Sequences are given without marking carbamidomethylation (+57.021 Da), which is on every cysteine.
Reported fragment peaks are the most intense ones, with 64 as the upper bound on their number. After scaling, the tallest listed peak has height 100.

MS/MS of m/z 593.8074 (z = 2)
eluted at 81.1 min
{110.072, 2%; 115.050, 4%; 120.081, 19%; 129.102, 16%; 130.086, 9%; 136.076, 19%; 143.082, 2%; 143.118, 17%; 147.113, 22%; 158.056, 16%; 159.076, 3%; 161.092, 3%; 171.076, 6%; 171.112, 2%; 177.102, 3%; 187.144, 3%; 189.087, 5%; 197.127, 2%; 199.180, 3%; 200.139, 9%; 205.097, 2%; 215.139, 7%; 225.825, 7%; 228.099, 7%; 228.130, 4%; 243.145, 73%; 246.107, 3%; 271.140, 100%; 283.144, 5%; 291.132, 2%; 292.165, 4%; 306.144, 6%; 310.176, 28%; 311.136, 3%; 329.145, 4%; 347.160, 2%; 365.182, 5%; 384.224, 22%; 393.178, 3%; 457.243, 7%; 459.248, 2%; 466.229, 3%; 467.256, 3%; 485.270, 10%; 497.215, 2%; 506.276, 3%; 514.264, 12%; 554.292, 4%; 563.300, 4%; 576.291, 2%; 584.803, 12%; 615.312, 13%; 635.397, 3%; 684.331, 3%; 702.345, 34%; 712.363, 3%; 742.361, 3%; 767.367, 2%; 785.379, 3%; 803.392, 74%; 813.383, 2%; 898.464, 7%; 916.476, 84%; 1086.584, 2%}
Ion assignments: 120.081 = F immonium; 129.102 = y1-H2O; 130.086 = y1-NH3; 136.076 = Y immonium; 143.118 = GI-CO internal; 147.113 = y1; 158.056 = b2; 159.076 = TG internal; 161.092 = TS-CO internal; 171.076 = TS-H2O internal; 171.112 = GI internal; 177.102 = GF-CO internal; 187.144 = LT-CO internal; 189.087 = TS internal; 197.127 = LT-H2O internal; 205.097 = GF internal; 215.139 = LT internal; 228.099 = STG-H2O internal; 243.145 = a3; 246.107 = STG internal; 271.140 = b3; 283.144 = FY-CO internal; 292.165 = y2-H2O; 306.144 = TGF internal; 310.176 = y2; 311.136 = FY internal; 384.224 = b4; 393.178 = STGF internal; 457.243 = y3; 467.256 = b5-H2O; 485.270 = b5; 506.276 = y9-H2O 2+; 514.264 = y4; 554.292 = b6-H2O; 584.803 = p-H2O 2+; 615.312 = y5; 684.331 = y6-H2O; 702.345 = y6; 712.363 = b8-H2O; 785.379 = y7-H2O; 803.392 = y7; 898.464 = y8-H2O; 916.476 = y8; 1086.584 = y10
First choice: (carb)-GGILTSTGFYK
Assignment confidence: 0.90
Mass error: -2.3 ppm | Matched intensity: 91% | Bonds covered: 10 of 10 | Observed mass: 1185.600 Da

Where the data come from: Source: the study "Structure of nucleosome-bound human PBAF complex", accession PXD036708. Taxon: Homo sapiens. PBAF (expressed in Expi293F cells) mixed 1:1 with acetylated nucleosome plus ADP-BeF3, cross-linked with DSS, acetone precipitated, reduced, alkylated, trypsin digested, C18 desalted; EASY-nLC, Q Exactive DDA, pLink2 analysis. Conditions of this sample: strain: Expi293F; material: purified recombinant PBAF complex bound to acetylated nucleosome; treatment: DSS cross-linking with ADP-BeF3. Cleavage enzyme: trypsin. Recorded with HCD fragmentation (instrument: Q Exactive).